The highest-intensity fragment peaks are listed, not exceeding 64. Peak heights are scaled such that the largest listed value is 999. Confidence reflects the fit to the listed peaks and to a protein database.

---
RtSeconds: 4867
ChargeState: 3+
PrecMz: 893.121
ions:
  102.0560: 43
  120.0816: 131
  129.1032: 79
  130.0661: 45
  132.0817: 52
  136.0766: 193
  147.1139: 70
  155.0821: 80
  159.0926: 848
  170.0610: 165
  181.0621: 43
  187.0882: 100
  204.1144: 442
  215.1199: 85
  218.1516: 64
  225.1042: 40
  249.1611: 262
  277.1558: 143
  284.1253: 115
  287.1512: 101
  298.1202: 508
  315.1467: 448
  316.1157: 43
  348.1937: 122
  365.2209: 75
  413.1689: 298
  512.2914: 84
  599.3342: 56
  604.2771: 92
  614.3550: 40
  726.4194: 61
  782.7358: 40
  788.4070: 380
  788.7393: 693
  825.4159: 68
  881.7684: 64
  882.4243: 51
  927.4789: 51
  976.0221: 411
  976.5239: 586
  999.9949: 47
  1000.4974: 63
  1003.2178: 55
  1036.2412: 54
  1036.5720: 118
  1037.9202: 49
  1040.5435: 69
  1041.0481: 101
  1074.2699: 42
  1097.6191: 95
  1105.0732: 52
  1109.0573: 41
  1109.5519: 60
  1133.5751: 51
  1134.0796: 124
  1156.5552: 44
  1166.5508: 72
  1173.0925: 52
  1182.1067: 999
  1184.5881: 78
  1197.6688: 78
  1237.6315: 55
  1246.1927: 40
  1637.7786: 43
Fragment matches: 147.1139 -> y(1) +K | 218.1516 -> y(2) +A | 365.2209 -> y(3) +F | 512.2914 -> y(4) +F | 726.4194 -> y(6) +TI | 1197.6688 -> y(10) | 599.3342 -> y(10) 2+ | 976.0221 -> y(18) 2+ | 1040.5435 -> y(19) 2+ +E | 1105.0732 -> y(20) 2+ +E | 1133.5751 -> y(21) 2+ +G | 1182.1067 -> y(22) 2+ +P | 788.4070 -> y(22) 3+ | 315.1467 -> b(2) +WQ | 129.1032 -> y(1)-H2O | 348.1937 -> y(3)-NH3 | 1173.0925 -> y(22)-H2O 2+ | 1237.6315 -> y(23)-NH3 2+ | 298.1202 -> b(2)-NH3 | 287.1512 -> a(2) | 155.0821 -> PG internal | 284.1253 -> PGE internal | 316.1157 -> GEE internal | 413.1689 -> PGEE internal | 102.0560 -> Imm-E | 120.0816 -> Imm-F | 159.0926 -> Imm-W | 788.7393 -> y(22) 3+ M+1 | 976.5239 -> y(18) 2+ M+1 | 1041.0481 -> y(19) 2+ M+1 | 1134.0796 -> y(21) 2+ M+1
Proposed sequence: WQPGEEPAGSVVQDSRLDTIFFAK, probability 99%
Elemental formula: C121H181N31O38
Monoisotopic mass: 2676.3184 Da
Share of listed intensity explained: 71%
Source protein: Ubiquitin carboxyl-terminal hydrolase isozyme L5 (UCHL5, Q9Y5K5)
Protein positions: 58-81
Taxon: Homo sapiens
Measured neutral mass: 2676.341 Da
Order not shown by the fragments: W1-Q2, P7-D14, S15-D18, T19-I20

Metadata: Sample from Homo sapiens. For digestion, trypsin was used. Fragmented using HCD.